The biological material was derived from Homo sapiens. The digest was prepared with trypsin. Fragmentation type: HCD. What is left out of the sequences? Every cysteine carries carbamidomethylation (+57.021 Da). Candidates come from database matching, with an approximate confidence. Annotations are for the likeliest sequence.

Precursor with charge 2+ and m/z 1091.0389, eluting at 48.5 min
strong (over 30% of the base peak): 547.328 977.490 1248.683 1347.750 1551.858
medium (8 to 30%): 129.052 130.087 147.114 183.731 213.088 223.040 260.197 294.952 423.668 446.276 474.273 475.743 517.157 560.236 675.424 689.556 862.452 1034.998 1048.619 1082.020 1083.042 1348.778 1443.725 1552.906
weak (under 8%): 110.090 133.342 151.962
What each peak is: 1248.683 y10 | 1551.858 y13 | 547.328 y4 | 1347.750 y11 | 862.452 y15^2 | 675.424 y5 | 1082.020 prec-H2O^2 | 446.276 y3 | 260.197 y2 | 130.087 y1-NH3 | 147.114 y1
Top hit: IDNDGDGFVTTEELKTWIK (very high)
Modified residues: none
Monoisotopic mass: 2180.0637 Da
Mass error: -0.2 ppm
Source protein: Reticulocalbin-1 (RCN1, Q15293)
Location: 91-109
Organism: Homo sapiens